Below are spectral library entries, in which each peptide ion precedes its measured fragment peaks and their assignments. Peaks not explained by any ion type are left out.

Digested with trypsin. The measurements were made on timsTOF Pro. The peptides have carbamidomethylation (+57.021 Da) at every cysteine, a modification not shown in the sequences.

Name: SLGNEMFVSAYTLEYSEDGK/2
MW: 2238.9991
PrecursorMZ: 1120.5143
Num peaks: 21
473.235 1 a5
501.223 1 b5
535.233 2 y5
614.250 4 b6-H2O
632.265 3 b6
698.301 4 y6
761.327 3 b7-H2O
762.300 1 b7-NH3
779.340 2 b7
861.398 1 b8-NH3
878.408 4 b8
940.417 2 y8
965.437 2 b9
1019.445 2 b10-NH3
1041.479 3 y9
1068.492 1 y19-NH3^2+
1204.529 2 y10
1275.573 1 y11
1362.598 2 y12
1363.599 2 y12 isotope
2240.000 100 p
Match confidence: 99%

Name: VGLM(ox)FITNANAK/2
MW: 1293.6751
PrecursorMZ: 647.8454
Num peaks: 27
267.116 6 internal M(ox)F-CO
270.179 8 b3
295.108 5 internal M(ox)F
300.130 4 internal NAN
315.164 4 y3-NH3
318.145 6 internal GLM(ox)
332.192 4 y3
403.224 7 y4
408.192 10 internal LM(ox)F
417.221 12 b4
465.215 6 internal GLM(ox)F
500.244 7 y5-NH3
517.270 25 y5
536.288 7 a5
546.275 7 b5-H2O
564.281 8 b5
613.368 7 b6-CH4SO
618.320 100 y6
677.368 6 b6
714.383 8 y7-NH3
731.401 81 y7
778.411 5 b7
861.443 8 y8-NH3
878.470 81 y8
1025.504 47 y9
1138.580 4 y10
1294.678 12 p
Match confidence: 99%